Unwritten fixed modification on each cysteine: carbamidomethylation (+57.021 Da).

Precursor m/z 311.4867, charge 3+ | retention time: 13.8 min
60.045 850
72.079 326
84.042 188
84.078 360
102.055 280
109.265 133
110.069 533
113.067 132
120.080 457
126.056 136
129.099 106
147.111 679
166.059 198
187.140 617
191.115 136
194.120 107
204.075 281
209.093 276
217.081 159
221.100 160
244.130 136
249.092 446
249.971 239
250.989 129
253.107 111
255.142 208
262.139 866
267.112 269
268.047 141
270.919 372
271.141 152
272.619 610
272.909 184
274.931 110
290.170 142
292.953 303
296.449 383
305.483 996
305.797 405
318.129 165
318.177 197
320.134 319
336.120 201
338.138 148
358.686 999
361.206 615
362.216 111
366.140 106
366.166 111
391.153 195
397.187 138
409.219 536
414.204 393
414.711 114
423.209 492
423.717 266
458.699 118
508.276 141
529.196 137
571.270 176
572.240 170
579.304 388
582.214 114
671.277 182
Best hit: SEHAFVDK
Certainty: confident
Other possibilities: none
Modified residues: none
Mass error: -1.8 ppm
Bond coverage: 7 of 7
Protein match: B(O/a)3-type cytochrome-c oxidase subunit 1 (cbaA, I3R353)
Location: 6-13
Taxon: Haloferax mediterranei
Measured neutral mass: 931.438 Da
Peak assignments:
- 60.045: a1
- 72.079: imm(V)
- 102.055: imm(E)
- 110.069: imm(H)
- 120.080: imm(F)
- 147.111: y1
- 217.081: b2
- 244.130: y2-H2O
- 262.139: y2
- 305.483: precursor-H2O+++
- 318.177: int. AFV
- 358.686: y6++
- 361.206: y3
- 414.204: y7-H2O++
- 423.209: y7++
- 508.276: y4
- 572.240: b5
- 579.304: y5

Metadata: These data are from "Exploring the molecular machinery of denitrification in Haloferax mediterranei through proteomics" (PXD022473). The sample was taken from Haloferax mediterranei ATCC 33500. Sample conditions: strain: R-4 (ATCC 33500); material: membrane fraction (detergent micelles); genotype: wild type; treatment: anaerobic with 50 mM nitrate (denitrifying); time: 6 days anaerobic incubation; medium: 20% salt water with 0.5% yeast extract; extract: Triton X-100 solubilised membrane proteins; method: reversed-phase peptide LC, positive ESI QTOF, Auto MS/MS. enzyme=trypsin. Which fragmentation method? CID.